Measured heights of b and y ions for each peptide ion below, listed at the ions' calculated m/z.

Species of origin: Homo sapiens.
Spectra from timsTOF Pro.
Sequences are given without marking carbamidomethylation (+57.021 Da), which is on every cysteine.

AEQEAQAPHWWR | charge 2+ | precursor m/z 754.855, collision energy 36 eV
361.198	95	y2
529.225	27	b5
547.278	57	y3
781.389	67	y5
962.433	100	b9
980.485	31	y7
1051.522	78	y8

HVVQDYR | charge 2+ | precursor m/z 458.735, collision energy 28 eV
338.182	66	y2
453.209	40	y3
579.289	46	b5
680.336	100	y5
779.405	40	y6

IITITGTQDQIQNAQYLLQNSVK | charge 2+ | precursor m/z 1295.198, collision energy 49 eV
441.307	90	b4
447.256	64	y4
542.355	16	b5
575.315	59	y5
599.376	37	b6
688.399	78	y6
700.424	84	b7
801.483	72	y7
828.483	100	b8
943.509	67	b9
964.546	64	y8
1071.568	35	b10
1092.605	35	y9
1163.642	30	y10
1184.652	40	b11
1277.685	46	y11
1405.743	32	y12
1497.791	22	b14
1518.828	41	y13

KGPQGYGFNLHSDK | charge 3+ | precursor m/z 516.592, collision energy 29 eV
349.172	67	y3
411.235	51	b4
430.717	80	y7++
468.257	40	b5
486.231	52	y4
599.315	80	y5
633.299	63	y11++
688.341	100	b7
701.331	80	b13++
710.336	37	y13++
713.358	55	y6
860.426	42	y7
917.448	35	y8
949.453	68	b9
1062.537	28	b10

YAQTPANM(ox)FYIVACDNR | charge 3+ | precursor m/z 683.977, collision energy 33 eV
289.162	72	y2
404.189	24	y3
464.214	41	b4
564.219	100	y4
635.257	86	y5
709.813	86	y11++
734.325	30	y6
746.347	89	b7
793.858	65	y13++
847.409	44	y7
893.382	64	b8
1010.472	36	y8
1203.514	18	b10

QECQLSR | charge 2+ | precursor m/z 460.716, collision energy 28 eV
258.108	80	b2
262.151	62	y2
375.235	43	y3
503.294	100	y4
663.324	64	y5
792.367	77	y6